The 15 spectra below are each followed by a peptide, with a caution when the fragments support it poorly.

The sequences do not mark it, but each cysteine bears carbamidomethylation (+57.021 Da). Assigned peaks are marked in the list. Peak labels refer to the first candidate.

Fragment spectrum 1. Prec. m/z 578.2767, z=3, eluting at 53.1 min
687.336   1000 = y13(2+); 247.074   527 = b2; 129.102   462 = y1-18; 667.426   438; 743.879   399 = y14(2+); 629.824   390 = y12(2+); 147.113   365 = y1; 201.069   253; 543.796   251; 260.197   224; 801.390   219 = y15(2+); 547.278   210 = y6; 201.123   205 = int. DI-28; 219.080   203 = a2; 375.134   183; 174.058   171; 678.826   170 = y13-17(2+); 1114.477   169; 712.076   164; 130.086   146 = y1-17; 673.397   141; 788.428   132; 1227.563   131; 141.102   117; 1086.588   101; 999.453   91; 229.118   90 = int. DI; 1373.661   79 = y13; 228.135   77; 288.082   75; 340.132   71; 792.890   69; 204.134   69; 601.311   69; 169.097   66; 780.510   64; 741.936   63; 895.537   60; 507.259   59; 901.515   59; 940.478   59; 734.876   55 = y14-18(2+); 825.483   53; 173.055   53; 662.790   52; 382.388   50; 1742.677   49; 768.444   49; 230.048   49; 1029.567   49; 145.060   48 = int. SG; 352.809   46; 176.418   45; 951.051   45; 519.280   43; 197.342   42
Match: MDIDEK[GG]VSGPGGASQK 0.70; alternatively something unlisted 0.30

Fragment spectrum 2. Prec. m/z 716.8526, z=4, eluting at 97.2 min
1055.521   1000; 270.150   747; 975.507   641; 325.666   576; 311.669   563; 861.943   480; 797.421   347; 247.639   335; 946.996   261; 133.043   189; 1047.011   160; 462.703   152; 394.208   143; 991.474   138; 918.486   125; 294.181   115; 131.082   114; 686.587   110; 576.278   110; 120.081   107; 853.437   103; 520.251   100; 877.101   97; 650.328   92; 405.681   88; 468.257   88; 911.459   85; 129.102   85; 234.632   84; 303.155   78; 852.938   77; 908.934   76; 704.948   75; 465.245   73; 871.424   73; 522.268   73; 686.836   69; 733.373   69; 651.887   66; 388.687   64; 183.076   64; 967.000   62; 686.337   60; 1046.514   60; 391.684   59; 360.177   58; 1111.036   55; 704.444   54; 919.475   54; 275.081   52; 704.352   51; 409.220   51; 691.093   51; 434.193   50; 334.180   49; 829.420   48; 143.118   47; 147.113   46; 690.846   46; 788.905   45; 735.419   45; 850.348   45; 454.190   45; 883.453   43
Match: not identified

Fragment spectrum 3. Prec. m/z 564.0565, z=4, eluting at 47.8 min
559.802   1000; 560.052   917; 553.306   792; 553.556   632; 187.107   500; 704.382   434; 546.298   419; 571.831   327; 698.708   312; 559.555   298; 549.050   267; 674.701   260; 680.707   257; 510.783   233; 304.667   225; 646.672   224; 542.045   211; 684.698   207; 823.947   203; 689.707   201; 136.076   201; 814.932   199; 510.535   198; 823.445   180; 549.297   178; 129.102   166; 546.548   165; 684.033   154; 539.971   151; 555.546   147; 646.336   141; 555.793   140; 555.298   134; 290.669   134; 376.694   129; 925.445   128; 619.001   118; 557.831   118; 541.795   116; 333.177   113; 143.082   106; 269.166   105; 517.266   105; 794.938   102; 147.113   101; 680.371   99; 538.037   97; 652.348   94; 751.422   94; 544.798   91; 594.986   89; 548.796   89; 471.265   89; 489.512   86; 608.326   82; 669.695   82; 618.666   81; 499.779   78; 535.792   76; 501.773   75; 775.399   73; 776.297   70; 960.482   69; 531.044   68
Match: no peptide assigned

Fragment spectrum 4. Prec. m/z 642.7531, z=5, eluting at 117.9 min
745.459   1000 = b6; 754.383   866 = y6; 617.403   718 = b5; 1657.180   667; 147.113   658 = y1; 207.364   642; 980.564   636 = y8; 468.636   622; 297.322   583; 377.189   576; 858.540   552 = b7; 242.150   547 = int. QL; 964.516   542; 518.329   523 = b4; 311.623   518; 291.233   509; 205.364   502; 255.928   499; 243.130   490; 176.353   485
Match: KLIYVQLLQEFMTHKDELLLDHNQIK 0.90
Precursor error: -0.8 ppm; Protein match: HEAT repeat-containing protein 1 (LOC113501109, A0A7E5WB88); Protein positions: 897-922; Residues the ladder does not order: K1-Y4, L8-L18, D21-I25

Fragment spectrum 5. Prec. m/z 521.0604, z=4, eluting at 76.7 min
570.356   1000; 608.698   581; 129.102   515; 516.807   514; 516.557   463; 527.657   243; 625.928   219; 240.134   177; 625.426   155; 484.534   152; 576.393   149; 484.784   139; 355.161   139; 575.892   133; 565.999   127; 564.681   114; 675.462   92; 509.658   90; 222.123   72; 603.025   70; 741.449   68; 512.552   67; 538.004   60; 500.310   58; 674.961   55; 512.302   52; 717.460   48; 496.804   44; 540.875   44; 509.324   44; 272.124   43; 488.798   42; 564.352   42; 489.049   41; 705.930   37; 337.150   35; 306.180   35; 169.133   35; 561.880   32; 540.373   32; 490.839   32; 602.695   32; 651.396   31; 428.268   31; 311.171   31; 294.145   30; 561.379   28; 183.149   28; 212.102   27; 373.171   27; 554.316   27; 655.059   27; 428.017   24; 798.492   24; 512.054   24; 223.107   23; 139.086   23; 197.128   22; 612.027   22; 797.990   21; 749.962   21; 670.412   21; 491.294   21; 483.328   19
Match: unassigned

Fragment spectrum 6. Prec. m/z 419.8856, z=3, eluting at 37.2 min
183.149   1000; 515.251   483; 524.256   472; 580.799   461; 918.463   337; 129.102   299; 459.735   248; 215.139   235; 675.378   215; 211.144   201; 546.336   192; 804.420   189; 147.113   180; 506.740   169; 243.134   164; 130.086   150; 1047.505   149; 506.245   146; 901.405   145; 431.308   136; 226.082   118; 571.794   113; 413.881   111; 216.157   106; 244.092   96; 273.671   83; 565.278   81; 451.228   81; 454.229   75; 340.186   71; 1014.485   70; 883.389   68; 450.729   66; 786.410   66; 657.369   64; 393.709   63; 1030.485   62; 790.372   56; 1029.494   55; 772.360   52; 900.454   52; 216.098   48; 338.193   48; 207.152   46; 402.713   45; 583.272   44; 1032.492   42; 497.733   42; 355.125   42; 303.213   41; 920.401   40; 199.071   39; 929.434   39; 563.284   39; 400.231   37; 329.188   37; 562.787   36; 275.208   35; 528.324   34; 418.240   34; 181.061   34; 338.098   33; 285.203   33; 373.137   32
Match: none found

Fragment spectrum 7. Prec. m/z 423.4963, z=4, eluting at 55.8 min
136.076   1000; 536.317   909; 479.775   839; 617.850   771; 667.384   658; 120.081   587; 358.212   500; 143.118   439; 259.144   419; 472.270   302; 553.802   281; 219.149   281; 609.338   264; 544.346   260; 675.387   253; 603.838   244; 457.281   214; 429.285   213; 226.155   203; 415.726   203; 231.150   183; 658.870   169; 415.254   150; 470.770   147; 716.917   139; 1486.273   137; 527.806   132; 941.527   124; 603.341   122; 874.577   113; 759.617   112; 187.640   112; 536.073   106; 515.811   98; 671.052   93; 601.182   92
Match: no confident match

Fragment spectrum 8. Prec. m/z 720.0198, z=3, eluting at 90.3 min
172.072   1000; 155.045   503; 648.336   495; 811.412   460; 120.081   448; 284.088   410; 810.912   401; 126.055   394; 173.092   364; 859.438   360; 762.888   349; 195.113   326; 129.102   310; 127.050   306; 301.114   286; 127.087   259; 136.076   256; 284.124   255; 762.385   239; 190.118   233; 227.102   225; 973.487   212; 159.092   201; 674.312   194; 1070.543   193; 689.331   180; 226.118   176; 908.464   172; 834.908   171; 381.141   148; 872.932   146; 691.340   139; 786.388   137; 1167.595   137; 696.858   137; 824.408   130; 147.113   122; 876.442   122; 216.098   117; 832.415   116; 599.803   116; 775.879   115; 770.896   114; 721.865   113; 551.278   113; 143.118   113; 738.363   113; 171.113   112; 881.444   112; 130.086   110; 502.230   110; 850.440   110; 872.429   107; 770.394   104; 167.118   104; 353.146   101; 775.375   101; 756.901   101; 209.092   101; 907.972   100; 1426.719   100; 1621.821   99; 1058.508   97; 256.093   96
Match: no confident match

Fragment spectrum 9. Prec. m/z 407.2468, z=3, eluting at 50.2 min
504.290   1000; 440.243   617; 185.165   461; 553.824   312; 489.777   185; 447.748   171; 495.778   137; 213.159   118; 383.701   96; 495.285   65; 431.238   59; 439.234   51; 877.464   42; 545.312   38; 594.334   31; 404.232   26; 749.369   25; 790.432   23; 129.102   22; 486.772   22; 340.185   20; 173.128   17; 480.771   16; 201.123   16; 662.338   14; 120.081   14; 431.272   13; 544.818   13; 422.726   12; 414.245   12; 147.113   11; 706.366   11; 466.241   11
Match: no confident match

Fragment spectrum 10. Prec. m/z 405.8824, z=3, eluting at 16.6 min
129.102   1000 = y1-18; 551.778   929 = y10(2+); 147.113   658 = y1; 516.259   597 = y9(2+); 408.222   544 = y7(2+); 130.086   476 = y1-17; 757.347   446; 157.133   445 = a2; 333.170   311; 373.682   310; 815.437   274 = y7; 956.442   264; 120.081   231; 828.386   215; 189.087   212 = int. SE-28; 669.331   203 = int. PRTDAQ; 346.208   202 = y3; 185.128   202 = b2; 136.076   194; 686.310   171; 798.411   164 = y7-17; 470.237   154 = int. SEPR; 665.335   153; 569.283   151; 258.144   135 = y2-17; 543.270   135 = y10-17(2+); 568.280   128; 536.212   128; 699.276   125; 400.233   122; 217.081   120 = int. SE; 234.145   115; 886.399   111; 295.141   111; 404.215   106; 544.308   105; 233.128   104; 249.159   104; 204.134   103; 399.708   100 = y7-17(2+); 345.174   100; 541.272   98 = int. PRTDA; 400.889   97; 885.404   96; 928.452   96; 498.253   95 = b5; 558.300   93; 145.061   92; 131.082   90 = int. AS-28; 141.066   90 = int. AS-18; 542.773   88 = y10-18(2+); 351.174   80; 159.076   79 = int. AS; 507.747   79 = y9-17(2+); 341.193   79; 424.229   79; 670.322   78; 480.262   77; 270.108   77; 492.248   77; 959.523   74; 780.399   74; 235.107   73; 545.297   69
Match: IASEPRTDAQK 0.95
Precursor error: -0.1 ppm; Protein match: Gamma-tubulin complex component 6 (LOC113495581, A0A7E5VPD4); Protein positions: 1031-1041; Residues the ladder does not order: S3-E4, R6-D8, A9-Q10

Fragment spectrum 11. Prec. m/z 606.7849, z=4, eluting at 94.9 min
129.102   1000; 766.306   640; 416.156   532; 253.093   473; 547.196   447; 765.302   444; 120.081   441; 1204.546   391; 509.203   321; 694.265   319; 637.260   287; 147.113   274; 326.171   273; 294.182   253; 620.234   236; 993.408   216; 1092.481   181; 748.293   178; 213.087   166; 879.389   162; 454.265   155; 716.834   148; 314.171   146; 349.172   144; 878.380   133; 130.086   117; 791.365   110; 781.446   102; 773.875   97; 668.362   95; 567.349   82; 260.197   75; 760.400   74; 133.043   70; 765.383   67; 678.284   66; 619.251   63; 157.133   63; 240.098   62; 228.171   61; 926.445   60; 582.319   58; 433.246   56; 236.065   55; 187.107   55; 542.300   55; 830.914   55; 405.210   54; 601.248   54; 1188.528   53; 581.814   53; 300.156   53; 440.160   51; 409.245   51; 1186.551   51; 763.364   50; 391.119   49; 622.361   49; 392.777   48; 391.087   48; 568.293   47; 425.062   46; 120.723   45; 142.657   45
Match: not identified

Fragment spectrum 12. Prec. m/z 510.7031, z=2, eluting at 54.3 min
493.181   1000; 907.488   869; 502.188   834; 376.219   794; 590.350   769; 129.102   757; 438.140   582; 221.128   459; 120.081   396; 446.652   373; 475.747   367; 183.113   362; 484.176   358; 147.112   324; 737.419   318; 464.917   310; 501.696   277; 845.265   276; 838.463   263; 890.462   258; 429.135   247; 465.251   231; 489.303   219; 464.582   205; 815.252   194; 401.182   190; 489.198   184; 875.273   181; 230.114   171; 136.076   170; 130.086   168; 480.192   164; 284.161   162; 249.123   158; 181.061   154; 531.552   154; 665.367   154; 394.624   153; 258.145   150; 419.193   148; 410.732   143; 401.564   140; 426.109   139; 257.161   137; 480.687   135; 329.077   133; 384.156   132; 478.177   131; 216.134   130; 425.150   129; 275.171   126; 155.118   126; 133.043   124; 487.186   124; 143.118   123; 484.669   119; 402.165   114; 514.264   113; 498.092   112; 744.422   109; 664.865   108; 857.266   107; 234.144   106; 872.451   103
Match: unknown

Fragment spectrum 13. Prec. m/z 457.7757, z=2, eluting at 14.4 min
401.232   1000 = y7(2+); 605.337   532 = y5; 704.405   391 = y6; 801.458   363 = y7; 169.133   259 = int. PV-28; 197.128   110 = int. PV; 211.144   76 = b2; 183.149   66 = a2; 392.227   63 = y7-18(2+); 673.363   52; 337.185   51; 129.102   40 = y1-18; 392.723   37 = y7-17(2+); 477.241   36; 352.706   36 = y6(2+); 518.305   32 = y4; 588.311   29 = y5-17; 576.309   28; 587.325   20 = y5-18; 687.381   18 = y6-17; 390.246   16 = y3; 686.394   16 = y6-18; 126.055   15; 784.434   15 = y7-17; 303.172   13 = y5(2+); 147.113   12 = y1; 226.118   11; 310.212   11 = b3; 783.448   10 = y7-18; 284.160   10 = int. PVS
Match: IPVSQRSK 0.98
Precursor error: +2.5 ppm; Protein match: Protein 4.1 homolog isoform X1 (LOC113494423, A0A7E5VJS5); Protein positions: 2722-2729; Residues the ladder does not order: R6-S7

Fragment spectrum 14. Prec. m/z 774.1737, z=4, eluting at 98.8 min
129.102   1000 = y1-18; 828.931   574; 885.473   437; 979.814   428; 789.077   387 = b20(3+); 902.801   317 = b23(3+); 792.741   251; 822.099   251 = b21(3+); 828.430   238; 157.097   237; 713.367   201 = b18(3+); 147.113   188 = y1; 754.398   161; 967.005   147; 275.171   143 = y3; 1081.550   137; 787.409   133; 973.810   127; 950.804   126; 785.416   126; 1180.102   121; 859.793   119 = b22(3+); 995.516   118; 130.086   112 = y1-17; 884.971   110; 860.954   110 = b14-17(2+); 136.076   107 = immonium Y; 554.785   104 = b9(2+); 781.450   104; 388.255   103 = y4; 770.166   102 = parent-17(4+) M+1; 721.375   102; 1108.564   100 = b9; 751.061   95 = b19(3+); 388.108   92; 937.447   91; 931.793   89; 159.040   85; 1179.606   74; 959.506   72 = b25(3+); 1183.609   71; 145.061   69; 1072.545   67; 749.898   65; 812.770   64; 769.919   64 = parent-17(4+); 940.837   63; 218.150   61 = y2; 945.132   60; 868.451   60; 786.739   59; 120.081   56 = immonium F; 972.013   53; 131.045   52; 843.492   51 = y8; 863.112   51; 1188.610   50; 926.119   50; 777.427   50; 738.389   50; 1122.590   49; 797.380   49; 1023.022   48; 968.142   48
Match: ARNVRYANYLRNVFPSTDLNVLELGAK 0.90
Precursor error: +4.4 ppm; Protein match: Serine/threonine-protein kinase TOR (LOC113507623, A0A7E5WZH8); Protein positions: 87-113; Residues the ladder does not order: A1-Y9, L10-D18

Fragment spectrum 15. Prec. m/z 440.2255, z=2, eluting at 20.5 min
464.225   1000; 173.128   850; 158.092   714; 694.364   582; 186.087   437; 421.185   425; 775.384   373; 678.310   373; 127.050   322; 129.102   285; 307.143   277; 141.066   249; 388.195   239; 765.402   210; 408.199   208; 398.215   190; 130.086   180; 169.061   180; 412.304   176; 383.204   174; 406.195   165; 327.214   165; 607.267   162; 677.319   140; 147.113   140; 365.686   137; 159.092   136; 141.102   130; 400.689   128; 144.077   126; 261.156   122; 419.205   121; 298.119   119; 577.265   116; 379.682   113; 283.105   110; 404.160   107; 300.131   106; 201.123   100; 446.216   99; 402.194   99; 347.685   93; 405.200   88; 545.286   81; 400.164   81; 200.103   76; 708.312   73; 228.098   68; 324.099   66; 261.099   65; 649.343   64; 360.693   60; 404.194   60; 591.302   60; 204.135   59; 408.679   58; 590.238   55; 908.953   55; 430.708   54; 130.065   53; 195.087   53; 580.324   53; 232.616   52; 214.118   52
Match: unidentified

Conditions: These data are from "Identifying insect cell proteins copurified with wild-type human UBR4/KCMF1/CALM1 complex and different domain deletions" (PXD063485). The biological source of the sample is Trichoplusia ni. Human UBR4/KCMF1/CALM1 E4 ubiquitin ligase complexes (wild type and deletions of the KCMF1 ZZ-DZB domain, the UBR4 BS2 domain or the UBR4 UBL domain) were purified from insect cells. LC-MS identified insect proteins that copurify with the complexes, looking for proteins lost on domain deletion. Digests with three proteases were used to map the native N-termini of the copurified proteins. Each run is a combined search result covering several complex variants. Cleaved with trypsin. Setup: Orbitrap Exploris 480, HCD.